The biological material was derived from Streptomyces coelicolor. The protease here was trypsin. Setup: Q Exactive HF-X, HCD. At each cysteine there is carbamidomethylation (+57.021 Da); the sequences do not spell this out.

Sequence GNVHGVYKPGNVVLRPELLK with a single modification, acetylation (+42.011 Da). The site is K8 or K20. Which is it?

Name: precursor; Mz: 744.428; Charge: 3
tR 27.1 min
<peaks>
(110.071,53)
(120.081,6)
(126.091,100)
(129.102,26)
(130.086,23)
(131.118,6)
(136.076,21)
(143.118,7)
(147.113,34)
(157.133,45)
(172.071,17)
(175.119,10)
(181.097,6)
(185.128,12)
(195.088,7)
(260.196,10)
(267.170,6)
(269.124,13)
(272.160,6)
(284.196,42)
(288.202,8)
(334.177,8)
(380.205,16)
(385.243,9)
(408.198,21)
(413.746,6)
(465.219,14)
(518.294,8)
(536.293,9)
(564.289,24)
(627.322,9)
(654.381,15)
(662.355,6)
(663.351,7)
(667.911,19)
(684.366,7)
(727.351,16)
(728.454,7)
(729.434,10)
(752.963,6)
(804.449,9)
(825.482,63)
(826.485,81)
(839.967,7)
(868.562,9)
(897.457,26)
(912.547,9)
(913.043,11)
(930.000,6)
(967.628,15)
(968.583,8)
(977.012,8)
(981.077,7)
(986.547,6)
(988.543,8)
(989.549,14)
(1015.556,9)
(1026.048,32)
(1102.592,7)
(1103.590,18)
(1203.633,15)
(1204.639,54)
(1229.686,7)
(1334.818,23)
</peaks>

Result: site K8, GNVHGVYK(ac)PGNVVLRPELLK. Modification at K8 explains y1 at 147.113, b8 at 897.457 and y12 at 1334.818; modification at K20 does not.

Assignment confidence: very strong
Fragment assignments: 147.113 = y1; 260.196 = y2; 868.562 = y7; 967.628 = y8; 1334.818 = y12; 667.911 = y12++; 752.963 = y13++; 912.547 = y16++; 981.077 = y17++; 654.381 = y17+++; 172.071 = b2; 408.198 = b4; 465.219 = b5; 564.289 = b6; 727.351 = b7; 897.457 = b8; 930.000 = b17++; 986.547 = b18++; 129.102 = y1-H2O; 130.086 = y1-NH3; 825.482 = y14-H2O++; 380.205 = a4; 536.293 = a6; 269.124 = int. PGN; 110.071 = imm H; 126.091 = imm K(ac)-NH3; 136.076 = imm Y; 143.118 = imm K(ac); 913.043 = y16++ isotope